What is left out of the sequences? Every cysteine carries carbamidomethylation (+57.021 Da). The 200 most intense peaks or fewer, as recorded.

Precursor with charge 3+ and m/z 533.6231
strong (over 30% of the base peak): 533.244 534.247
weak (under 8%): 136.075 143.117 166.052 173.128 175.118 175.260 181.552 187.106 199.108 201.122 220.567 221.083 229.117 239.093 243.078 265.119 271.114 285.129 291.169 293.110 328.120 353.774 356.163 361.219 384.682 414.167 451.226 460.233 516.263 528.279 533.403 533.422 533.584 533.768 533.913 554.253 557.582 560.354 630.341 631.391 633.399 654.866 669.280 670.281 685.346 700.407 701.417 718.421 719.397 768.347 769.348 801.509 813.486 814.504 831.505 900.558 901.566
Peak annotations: 136.075 (immonium Y), 175.118 (y1), 384.682 (y6(2+)), 554.253 (y4), 560.354 (b5), 631.391 (b6), 669.280 (y5), 670.281 (y5 iso1), 700.407 (b7-H2O), 718.421 (b7), 768.347 (y6), 769.348 (y6 iso1), 813.486 (b8-H2O), 831.505 (b8)
Candidate peptides:
* HPVILASIVDSYER	very strong
PTMs: none; Elemental formula: C72H115N19O22; Share of listed intensity explained: 12%; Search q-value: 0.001; Source protein: Eukaryotic translation initiation factor 3 subunit F (Eif3f, Q9DCH4); Protein positions: 99-112; Species: Mus musculus; Precursor neutral mass: 1597.847 Da; Cleavage: one end was not made by the enzyme; Order taken from the database: H1-L5, S11-E13

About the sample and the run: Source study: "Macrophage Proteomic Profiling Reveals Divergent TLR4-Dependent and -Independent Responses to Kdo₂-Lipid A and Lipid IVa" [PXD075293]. The sample was sourced from Mus musculus. Immortalized mouse bone-marrow-derived macrophages were stimulated with hexa-acylated Kdo2-lipid A or tetra-acylated lipid IVa extracellularly, by transfection, or by Pam3CSK4 priming followed by transfection (non-canonical inflammasome stimulation), and profiled by label-free proteomics. These runs are a pilot comparing acyloxyacyl hydrolase (AOAH) knockout and wild-type macrophages under double stimulation with Kdo2-lipid A. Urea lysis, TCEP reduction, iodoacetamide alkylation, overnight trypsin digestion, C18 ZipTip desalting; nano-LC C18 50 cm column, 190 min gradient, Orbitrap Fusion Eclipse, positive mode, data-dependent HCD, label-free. Sample details: strain: immortalized bone-marrow-derived macrophages (iBMDM); material: cells; genotype: wild type; treatment: Pam3CSK4 priming then transfected Kdo2-lipid A (double stimulation); time: 6 h priming then 24 h transfection. Digestion protease: trypsin. The technique used to fragment the peptides was HCD.